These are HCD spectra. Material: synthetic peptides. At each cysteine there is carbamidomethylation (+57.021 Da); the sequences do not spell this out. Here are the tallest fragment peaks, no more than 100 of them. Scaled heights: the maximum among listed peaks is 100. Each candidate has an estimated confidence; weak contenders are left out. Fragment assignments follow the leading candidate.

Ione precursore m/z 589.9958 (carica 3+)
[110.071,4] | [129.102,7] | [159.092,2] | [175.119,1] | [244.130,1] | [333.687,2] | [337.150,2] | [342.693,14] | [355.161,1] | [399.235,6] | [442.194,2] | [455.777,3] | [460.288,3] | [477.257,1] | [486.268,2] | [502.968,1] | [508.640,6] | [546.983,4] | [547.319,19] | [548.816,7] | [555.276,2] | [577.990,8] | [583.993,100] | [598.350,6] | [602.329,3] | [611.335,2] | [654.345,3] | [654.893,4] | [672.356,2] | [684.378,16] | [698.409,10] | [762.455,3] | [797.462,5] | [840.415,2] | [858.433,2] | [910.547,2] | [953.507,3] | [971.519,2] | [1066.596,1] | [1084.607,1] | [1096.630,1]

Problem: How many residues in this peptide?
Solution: 15 residues.

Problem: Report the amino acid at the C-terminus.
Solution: R, arginine.

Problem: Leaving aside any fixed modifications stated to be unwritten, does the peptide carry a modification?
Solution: No modifications to list.

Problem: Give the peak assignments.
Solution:
m/z 175.119: y_1
m/z 460.288: y_4
m/z 547.319: y_5
m/z 684.378: y_6
m/z 342.693: y_6++
m/z 797.462: y_7
m/z 399.235: y_7++
m/z 910.547: y_8
m/z 455.777: y_8++
m/z 1096.630: y_9
m/z 548.816: y_9++
m/z 598.350: y_10++
m/z 654.893: y_11++
m/z 698.409: y_12++
m/z 762.455: y_13++
m/z 508.640: y_13+++
m/z 546.983: y_14+++
m/z 672.356: b_6
m/z 858.433: b_7
m/z 971.519: b_8
m/z 486.268: b_8++
m/z 1084.607: b_9
m/z 611.335: b_10++
m/z 333.687: y_6-H2O++
m/z 355.161: b_3-H2O
m/z 442.194: b_4-H2O
m/z 555.276: b_5-H2O
m/z 654.345: b_6-H2O
m/z 953.507: b_8-H2O
m/z 477.257: b_8-H2O++
m/z 1066.596: b_9-H2O
m/z 602.329: b_10-H2O++
m/z 583.993: p-H2O+++
m/z 244.130: int. DK
m/z 110.071: immonium H
m/z 159.092: immonium W

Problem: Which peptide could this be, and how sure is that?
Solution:
1. EDKSLVWLIHSTLAR, 99%